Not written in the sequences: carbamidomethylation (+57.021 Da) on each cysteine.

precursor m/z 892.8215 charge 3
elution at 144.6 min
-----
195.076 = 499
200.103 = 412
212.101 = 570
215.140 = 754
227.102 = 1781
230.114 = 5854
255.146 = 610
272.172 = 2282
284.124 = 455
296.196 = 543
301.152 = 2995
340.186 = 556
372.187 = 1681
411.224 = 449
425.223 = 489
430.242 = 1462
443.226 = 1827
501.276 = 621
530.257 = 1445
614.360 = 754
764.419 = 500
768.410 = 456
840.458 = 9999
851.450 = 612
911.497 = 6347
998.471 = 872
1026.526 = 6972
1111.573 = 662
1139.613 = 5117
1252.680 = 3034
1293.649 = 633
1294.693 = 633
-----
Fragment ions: 200.103 is internal QA, 212.101 is b2-H2O, 215.140 is internal TL, 227.102 is internal PE, 230.114 is b2, 255.146 is y2-NH3, 272.172 is y2, 284.124 is b3-NH3, 301.152 is b3, 340.186 is internal PEI, 372.187 is b4, 411.224 is internal APEI, 430.242 is y4, 443.226 is b5, 501.276 is y5, 530.257 is b6, 614.360 is y6, 840.458 is y8, 911.497 is y9, 998.471 is b10, 1026.526 is y10, 1111.573 is b11, 1139.613 is y11, 1252.680 is y12, 1293.649 is b13-H2O
Putative peptide: TQAAASPEIEIVTLLLDAPEIASAPR
Reliability: confident
Modifications: none
Theoretical neutral mass: 2675.4382 Da
Error: +1.7 ppm
Intensity explained: 94%
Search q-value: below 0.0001
Measured neutral mass: 2675.443 Da
Residues the ladder does not order: T1-Q2, P7-E10, V12-L14, P19-E20, S23-A24, P25-R26

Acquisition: The material is from Microbacterium sp. Experimental condition: strain: HG3. Protease for the digest: trypsin. The instrument used was Q Exactive HF.